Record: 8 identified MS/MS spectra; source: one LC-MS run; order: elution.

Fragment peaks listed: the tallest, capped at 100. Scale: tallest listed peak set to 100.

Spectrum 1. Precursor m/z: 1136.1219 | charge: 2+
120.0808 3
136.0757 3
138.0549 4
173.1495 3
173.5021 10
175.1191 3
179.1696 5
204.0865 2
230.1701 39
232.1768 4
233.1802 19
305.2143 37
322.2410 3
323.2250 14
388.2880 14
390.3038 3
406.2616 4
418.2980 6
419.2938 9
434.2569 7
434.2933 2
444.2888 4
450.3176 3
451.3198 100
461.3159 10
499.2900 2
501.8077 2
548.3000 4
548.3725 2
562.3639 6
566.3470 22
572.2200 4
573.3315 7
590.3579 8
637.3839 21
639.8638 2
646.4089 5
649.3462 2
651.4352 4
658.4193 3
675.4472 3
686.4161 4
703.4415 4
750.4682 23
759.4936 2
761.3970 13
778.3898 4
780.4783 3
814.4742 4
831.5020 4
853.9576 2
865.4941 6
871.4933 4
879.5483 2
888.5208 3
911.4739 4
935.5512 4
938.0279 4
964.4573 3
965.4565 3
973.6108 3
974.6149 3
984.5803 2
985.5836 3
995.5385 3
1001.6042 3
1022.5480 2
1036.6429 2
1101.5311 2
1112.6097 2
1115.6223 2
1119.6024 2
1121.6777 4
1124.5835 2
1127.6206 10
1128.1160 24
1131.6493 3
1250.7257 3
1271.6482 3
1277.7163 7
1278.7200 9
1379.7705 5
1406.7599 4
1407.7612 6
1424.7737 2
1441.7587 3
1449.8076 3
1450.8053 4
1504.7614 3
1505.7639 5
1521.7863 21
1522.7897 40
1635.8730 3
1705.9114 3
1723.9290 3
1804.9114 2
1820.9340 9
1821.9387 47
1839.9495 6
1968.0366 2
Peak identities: y1+ at 451.3198; y2+ at 566.3470; y3+ at 637.3839; y4+ at 750.4682; y5+ at 865.4941; b1+ at 461.3159; b2+ at 590.3579; b3+ at 703.4415; b4+ at 831.5020; b5+ at 888.5208; b6+ at 1001.6042; b8+ at 1277.7163; b9+ at 1406.7599; b10+ at 1521.7863; b10++ at 761.3970; b12+ at 1705.9114; b13+ at 1820.9340; y1-NH3+ at 434.2933; b2-NH3+ at 573.3315; b3-NH3+ at 686.4161; b4-NH3+ at 814.4742; b5-NH3+ at 871.4933; b6-NH3+ at 984.5803; b7-NH3+ at 1131.6493; b10-NH3+ at 1504.7614; a2+ at 562.3639; a3+ at 675.4472; a6+ at 973.6108; parent-NH3++ at 1127.6206; imm. F at 120.0808; cleaved tag at 305.2143; a6+ isotope at 974.6149; b6-NH3+ isotope at 985.5836; parent-NH3++ isotope at 1128.1160; b8+ isotope at 1278.7200; b9+ isotope at 1407.7612
Candidate sequences:
- [+304.2071]-REIQGLFEEDIADK[+304.2071] (prob. 99%)
Backbone bonds with an ion: 12 of 13
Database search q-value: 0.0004
Precursor neutral mass: 2270.229 Da

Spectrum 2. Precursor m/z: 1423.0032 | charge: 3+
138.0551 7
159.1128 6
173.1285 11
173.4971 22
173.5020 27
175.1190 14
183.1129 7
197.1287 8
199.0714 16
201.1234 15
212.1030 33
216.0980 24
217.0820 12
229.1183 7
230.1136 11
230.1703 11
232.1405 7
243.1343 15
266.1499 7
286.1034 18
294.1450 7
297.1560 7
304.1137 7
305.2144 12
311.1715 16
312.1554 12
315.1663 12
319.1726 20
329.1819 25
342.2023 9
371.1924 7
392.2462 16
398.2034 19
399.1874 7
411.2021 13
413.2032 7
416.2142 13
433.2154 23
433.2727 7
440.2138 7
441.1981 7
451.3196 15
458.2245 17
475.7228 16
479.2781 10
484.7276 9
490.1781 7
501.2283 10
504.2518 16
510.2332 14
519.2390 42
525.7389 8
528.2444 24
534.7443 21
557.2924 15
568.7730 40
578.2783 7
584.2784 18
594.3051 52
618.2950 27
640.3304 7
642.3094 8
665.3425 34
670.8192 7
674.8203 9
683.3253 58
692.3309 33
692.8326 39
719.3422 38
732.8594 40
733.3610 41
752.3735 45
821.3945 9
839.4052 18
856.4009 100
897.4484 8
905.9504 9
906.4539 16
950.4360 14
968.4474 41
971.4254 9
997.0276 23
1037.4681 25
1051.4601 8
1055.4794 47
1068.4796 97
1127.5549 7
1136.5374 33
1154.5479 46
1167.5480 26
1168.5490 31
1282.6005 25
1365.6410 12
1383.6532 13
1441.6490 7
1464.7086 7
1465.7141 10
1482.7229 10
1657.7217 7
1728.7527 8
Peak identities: y1+ at 175.1190; y2+ at 232.1405; y3+ at 319.1726; y4+ at 433.2154; y5+ at 504.2518; y6+ at 618.2950; y7+ at 719.3422; y8+ at 856.4009; y9+ at 971.4254; y10+ at 1068.4796; y10++ at 534.7443; y11+ at 1167.5480; y11++ at 584.2784; b1+ at 392.2462; b2+ at 479.2781; b3+ at 594.3051; b4+ at 665.3425; b5+ at 752.3735; b6+ at 839.4052; b7+ at 968.4474; b8+ at 1055.4794; b9+ at 1154.5479; b10+ at 1282.6005; b11+ at 1383.6532; b12+ at 1482.7229; y10-NH3+ at 1051.4601; y10-H2O++ at 525.7389; b6-H2O+ at 821.3945; b8-H2O+ at 1037.4681; b9-H2O+ at 1136.5374; b11-H2O+ at 1365.6410; b12-H2O+ at 1464.7086; int. TV-CO at 173.1285; int. TV-H2O at 183.1129; int. VP at 197.1287; int. SE-H2O at 199.0714; int. TV at 201.1234; int. QT-H2O at 212.1030; int. SQ at 216.0980; int. SE at 217.0820; int. EV at 229.1183; int. QT at 230.1136; int. IE at 243.1343; int. SSE-H2O at 286.1034; int. SVQ-H2O at 297.1560; int. SSE at 304.1137; int. VQT-H2O at 311.1715; int. DVP at 312.1554; int. SVQ at 315.1663; int. VQT at 329.1819; int. IEV at 342.2023; int. QIE at 371.1924; int. SVQT at 416.2142; int. SQIE at 458.2245; cleaved tag at 305.2144; y11+ isotope at 1168.5490; b12-H2O+ isotope at 1465.7141
Candidate sequences:
- [+304.2071]-SSDASSESVQTVSQIEVESLTAASESADVPDHTNANSGR (prob. 99%)
Backbone bonds with an ion: 23 of 38
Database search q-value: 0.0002
Precursor neutral mass: 4265.988 Da

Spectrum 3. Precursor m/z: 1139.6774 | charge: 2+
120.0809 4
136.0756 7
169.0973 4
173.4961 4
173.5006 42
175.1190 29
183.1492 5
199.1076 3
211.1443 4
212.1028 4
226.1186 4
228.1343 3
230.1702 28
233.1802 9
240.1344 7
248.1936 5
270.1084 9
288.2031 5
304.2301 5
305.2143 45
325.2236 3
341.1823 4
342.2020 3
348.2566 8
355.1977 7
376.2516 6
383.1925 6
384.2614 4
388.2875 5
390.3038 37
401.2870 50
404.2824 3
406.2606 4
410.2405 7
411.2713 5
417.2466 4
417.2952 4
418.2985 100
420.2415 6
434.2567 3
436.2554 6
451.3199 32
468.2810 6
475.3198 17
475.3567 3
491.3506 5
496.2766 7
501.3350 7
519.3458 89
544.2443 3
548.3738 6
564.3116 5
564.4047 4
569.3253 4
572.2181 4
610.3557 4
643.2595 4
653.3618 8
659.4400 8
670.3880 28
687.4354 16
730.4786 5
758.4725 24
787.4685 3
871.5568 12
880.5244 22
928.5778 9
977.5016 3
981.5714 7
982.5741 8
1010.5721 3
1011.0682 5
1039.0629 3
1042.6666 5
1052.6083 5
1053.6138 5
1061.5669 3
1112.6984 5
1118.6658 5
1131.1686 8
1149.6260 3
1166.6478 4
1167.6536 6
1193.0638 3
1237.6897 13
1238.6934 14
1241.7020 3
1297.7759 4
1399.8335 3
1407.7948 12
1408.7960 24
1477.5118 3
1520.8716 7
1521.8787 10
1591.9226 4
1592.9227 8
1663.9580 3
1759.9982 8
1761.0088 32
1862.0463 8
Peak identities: y1+ at 175.1190; y2+ at 288.2031; y3+ at 401.2870; y6+ at 670.3880; y8+ at 880.5244; y9+ at 981.5714; y10+ at 1052.6083; y11+ at 1166.6478; y12+ at 1237.6897; y14+ at 1407.7948; y15+ at 1520.8716; y16+ at 1591.9226; y18+ at 1759.9982; b1+ at 418.2985; b2+ at 519.3458; b4+ at 687.4354; b5+ at 758.4725; b6+ at 871.5568; b7+ at 928.5778; b9+ at 1112.6984; b11+ at 1297.7759; y3-NH3+ at 384.2614; y6-NH3+ at 653.3618; y11-NH3+ at 1149.6260; b2-H2O+ at 501.3350; a1+ at 390.3038; a2+ at 491.3506; a4+ at 659.4400; a5+ at 730.4786; parent-NH3++ at 1131.1686; int. PA at 169.0973; int. PI-CO at 183.1492; int. TP at 199.1076; int. PI at 211.1443; int. PAA at 240.1344; int. PGD at 270.1084; int. TPAA at 341.1823; int. DLL at 342.2020; int. IPGD at 383.1925; int. PAAIG at 410.2405; int. PGDLL at 496.2766; cleaved tag at 305.2143; y9+ isotope at 982.5741; y10+ isotope at 1053.6138; y11+ isotope at 1167.6536; y12+ isotope at 1238.6934; y15+ isotope at 1521.8787
Candidate sequences:
- [+304.2071]-LTPAAIGIANATPIPGDLLR (prob. 99%)
Backbone bonds with an ion: 15 of 19
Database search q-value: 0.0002
Precursor neutral mass: 2277.340 Da

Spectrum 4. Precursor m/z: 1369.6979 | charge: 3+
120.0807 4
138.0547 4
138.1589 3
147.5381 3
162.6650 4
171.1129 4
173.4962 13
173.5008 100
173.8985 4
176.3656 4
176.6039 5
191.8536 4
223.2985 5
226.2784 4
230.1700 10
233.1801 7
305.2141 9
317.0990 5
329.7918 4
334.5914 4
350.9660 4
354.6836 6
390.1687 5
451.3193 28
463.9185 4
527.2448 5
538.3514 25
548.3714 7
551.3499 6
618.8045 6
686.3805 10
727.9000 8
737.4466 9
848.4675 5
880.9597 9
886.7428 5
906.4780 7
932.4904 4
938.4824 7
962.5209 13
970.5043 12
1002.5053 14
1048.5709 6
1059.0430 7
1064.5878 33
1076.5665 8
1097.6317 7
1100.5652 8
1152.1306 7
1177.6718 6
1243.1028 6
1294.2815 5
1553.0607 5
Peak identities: y1+ at 451.3193; y2+ at 538.3514; y4+ at 737.4466; y7+ at 1064.5878; y8+ at 1177.6718; b6+ at 962.5209; b7+ at 1076.5665; b10++ at 686.3805; b13++ at 880.9597; b15++ at 1002.5053; b16++ at 1059.0430; a3+ at 548.3714; a7+ at 1048.5709; int. M[+15.9949]LE at 390.1687; int. PTEAQ at 527.2448; imm. F at 120.0807; cleaved tag at 305.2141
Candidate sequences:
- [+304.2071]-SAIRDDNPVVM[+15.9949]LENELM[+15.9949]YGVAFELPTEAQSK[+304.2071] (prob. 90%)
Backbone bonds with an ion: 11 of 30
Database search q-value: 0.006
Precursor neutral mass: 4106.072 Da

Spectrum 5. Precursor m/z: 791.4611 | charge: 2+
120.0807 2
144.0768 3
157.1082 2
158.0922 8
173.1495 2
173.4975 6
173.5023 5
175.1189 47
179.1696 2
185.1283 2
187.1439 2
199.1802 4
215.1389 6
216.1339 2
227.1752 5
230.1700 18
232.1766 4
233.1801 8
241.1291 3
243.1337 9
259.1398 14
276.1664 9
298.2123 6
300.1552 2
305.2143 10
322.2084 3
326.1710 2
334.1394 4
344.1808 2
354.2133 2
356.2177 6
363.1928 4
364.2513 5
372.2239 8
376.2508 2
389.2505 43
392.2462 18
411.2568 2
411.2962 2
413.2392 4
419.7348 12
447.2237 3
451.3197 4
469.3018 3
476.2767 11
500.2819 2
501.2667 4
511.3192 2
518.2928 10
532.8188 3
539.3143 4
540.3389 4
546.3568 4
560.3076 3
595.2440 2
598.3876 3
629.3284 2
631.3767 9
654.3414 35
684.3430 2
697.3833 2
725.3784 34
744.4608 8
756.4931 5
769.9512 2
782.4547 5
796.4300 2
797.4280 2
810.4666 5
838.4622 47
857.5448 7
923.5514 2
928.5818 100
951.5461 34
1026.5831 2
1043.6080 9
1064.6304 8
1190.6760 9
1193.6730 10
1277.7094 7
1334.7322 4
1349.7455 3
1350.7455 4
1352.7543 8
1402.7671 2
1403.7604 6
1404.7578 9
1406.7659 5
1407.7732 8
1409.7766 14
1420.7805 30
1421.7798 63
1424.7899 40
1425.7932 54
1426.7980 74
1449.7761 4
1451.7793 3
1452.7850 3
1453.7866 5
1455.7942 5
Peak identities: y1+ at 175.1189; y2+ at 276.1664; y3+ at 389.2505; y4+ at 518.2928; y5+ at 631.3767; y6+ at 744.4608; y7+ at 857.5448; y8+ at 928.5818; y9+ at 1043.6080; y10+ at 1190.6760; b1+ at 392.2462; b2+ at 539.3143; b3+ at 654.3414; b4+ at 725.3784; b5+ at 838.4622; b6+ at 951.5461; b7+ at 1064.6304; b8+ at 1193.6730; y1-H2O+ at 157.1082; y1-NH3+ at 158.0922; y2-NH3+ at 259.1398; y3-NH3+ at 372.2239; y4-H2O+ at 500.2819; y4-NH3+ at 501.2667; y9-NH3+ at 1026.5831; a1+ at 364.2513; a2+ at 511.3192; a4+ at 697.3833; a5+ at 810.4666; a6+ at 923.5514; parent-H2O++ at 782.4547; int. AL at 185.1283; int. LT-CO at 187.1439; int. LL-CO at 199.1802; int. LT at 215.1389; int. LL at 227.1752; int. IE at 243.1337; int. ALL at 298.2123; int. DAL at 300.1552; int. ELT-H2O at 326.1710; int. FDA at 334.1394; int. ELT at 344.1808; int. LIE at 356.2177; int. ALLI at 411.2962; int. DALL at 413.2392; int. FDAL at 447.2237; int. LLIE at 469.3018; imm. F at 120.0807; cleaved tag at 305.2143
Candidate sequences:
- [+304.2071]-SFDALLIELTR (prob. 99%)
Backbone bonds with an ion: 10 of 10
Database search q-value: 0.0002
Precursor neutral mass: 1580.908 Da

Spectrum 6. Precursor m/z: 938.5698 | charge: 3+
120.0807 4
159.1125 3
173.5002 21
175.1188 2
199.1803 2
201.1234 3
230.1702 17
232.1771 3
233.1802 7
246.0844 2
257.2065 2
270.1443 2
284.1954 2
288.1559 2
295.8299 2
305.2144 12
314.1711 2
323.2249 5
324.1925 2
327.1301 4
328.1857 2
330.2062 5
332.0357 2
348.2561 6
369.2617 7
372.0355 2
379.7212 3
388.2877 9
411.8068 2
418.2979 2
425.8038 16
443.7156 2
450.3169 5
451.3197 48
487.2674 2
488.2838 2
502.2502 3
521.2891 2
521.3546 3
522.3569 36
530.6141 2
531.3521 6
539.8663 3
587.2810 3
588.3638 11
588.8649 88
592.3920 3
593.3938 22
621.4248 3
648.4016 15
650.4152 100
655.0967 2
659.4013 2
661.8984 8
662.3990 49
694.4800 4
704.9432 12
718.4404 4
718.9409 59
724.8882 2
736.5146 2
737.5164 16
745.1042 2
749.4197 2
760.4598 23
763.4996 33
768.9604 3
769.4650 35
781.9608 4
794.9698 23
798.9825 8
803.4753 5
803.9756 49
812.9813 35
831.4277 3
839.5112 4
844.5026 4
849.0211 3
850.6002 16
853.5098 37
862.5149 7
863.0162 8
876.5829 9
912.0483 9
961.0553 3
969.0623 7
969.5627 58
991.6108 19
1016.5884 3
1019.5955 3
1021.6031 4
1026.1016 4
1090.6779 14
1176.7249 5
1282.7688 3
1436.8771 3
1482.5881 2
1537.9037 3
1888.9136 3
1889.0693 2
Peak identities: y1+ at 451.3197; y2+ at 522.3569; y3+ at 593.3938; y4+ at 650.4152; y5+ at 763.4996; y6+ at 876.5829; y7+ at 991.6108; y8+ at 1090.6779; b1+ at 737.5164; b1++ at 369.2617; b2+ at 850.6002; b2++ at 425.8038; b4++ at 531.3521; b5+ at 1176.7249; b5++ at 588.8649; b6++ at 662.3990; b7+ at 1436.8771; b7++ at 718.9409; b8++ at 769.4650; b9++ at 812.9813; b10++ at 862.5149; b11++ at 912.0483; b12++ at 969.5627; b13++ at 1026.1016; b8-H2O++ at 760.4598; b9-H2O++ at 803.9756; b10-H2O++ at 853.5098; b12-NH3++ at 961.0553; int. TSV-H2O at 270.1443; int. LIG at 284.1954; int. TSV at 288.1559; int. VVD at 314.1711; int. PND at 327.1301; int. VDL at 328.1857; int. PNDFL at 587.2810; imm. F at 120.0807; cleaved tag at 305.2144; b10++ isotope at 863.0162
Candidate sequences:
- [+304.2071]-K[+304.2071]LPNDFLTSVVDLIGAAK[+304.2071] (prob. 99%)
Backbone bonds with an ion: 16 of 17
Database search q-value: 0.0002
Precursor neutral mass: 2812.688 Da

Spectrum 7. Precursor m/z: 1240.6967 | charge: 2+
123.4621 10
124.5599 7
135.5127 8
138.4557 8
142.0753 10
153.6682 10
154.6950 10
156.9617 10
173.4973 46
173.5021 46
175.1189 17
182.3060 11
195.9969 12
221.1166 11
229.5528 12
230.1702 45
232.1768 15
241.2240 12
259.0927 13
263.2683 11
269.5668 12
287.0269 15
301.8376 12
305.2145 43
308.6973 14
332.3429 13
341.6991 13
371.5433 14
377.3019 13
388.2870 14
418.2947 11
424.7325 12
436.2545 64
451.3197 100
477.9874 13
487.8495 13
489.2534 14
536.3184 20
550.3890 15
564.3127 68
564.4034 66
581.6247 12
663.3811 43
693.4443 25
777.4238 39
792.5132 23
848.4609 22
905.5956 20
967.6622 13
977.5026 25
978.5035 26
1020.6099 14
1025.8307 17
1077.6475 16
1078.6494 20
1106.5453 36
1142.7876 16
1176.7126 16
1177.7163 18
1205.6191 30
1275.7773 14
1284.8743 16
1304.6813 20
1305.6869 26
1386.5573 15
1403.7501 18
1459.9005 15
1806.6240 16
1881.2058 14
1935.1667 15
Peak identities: y1+ at 451.3197; y2+ at 564.4034; y3+ at 693.4443; y4+ at 792.5132; y5+ at 905.5956; y7+ at 1077.6475; y8+ at 1176.7126; y9+ at 1275.7773; b1+ at 436.2545; b2+ at 564.3127; b3+ at 663.3811; b4+ at 777.4238; b5+ at 848.4609; b6+ at 977.5026; b7+ at 1106.5453; b8+ at 1205.6191; b9+ at 1304.6813; b10+ at 1403.7501; a2+ at 536.3184; int. EE at 259.0927; cleaved tag at 305.2145; b6+ isotope at 978.5035; y7+ isotope at 1078.6494; y8+ isotope at 1177.7163; b9+ isotope at 1305.6869
Candidate sequences:
- [+304.2071]-MQVNAEEVVVGDLVEIK[+304.2071] (prob. 99%)
Backbone bonds with an ion: 15 of 16
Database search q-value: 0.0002
Precursor neutral mass: 2479.379 Da

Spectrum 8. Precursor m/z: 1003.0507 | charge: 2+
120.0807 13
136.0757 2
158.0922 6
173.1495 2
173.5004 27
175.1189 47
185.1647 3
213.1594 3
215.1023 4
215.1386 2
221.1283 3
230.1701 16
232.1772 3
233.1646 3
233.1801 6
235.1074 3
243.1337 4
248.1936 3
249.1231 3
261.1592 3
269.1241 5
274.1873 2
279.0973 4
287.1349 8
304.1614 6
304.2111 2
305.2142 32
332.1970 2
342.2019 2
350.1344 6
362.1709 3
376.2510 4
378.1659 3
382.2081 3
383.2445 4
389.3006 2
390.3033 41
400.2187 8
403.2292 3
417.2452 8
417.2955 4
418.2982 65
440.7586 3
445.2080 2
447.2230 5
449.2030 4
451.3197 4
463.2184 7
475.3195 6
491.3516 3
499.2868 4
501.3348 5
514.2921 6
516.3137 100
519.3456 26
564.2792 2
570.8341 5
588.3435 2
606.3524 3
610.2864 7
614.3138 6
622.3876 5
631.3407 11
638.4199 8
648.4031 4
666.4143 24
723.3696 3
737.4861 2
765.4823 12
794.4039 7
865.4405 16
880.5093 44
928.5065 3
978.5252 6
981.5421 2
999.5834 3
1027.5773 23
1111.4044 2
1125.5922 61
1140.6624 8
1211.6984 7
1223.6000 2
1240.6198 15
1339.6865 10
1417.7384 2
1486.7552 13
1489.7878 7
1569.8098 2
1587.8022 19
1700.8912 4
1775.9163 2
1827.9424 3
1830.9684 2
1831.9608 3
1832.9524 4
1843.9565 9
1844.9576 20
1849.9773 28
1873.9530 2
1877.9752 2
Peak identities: y1+ at 175.1189; y2+ at 304.1614; y3+ at 417.2452; y4+ at 516.3137; y5+ at 631.3407; y6+ at 794.4039; y7+ at 865.4405; y8+ at 978.5252; y9+ at 1125.5922; y10+ at 1240.6198; y11+ at 1339.6865; y12+ at 1486.7552; y13+ at 1587.8022; b1+ at 418.2982; b2+ at 519.3456; b3+ at 666.4143; b4+ at 765.4823; b5+ at 880.5093; b6+ at 1027.5773; b7+ at 1140.6624; b8+ at 1211.6984; b10+ at 1489.7878; b13+ at 1830.9684; y1-NH3+ at 158.0922; y2-NH3+ at 287.1349; y3-NH3+ at 400.2187; y4-NH3+ at 499.2868; y5-NH3+ at 614.3138; y10-NH3+ at 1223.6000; b2-H2O+ at 501.3348; b3-H2O+ at 648.4031; a1+ at 390.3033; a2+ at 491.3516; a3+ at 638.4199; a4+ at 737.4861; a6+ at 999.5834; int. VL-CO at 185.1647; int. VL at 213.1594; int. VD at 215.1023; int. LE-CO at 215.1386; int. TF-CO at 221.1283; int. FI-CO at 233.1646; int. AY at 235.1074; int. LE at 243.1337; int. TF at 249.1231; int. FI at 261.1592; int. YD at 279.0973; int. FIA at 332.1970; int. VLE at 342.2019; int. AYD at 350.1344; int. FVD at 362.1709; int. YDV at 378.1659; int. DFIA at 447.2230; int. AYDV at 449.2030; int. TFVD at 463.2184; imm. F at 120.0807; imm. Y at 136.0757; cleaved tag at 305.2142; b13+ isotope at 1831.9608; b13+ 2nd isotope at 1832.9524
Candidate sequences:
- [+304.2071]-ITFVDFIAYDVLER (prob. 99%)
Backbone bonds with an ion: 13 of 13
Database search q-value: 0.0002
Precursor neutral mass: 2004.087 Da

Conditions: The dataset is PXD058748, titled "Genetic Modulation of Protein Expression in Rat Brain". The sample was taken from Rattus norvegicus. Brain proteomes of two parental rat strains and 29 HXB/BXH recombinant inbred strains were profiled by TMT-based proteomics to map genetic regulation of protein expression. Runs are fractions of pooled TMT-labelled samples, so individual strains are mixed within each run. The protease used was trypsin. Setup: Orbitrap Fusion, HCD.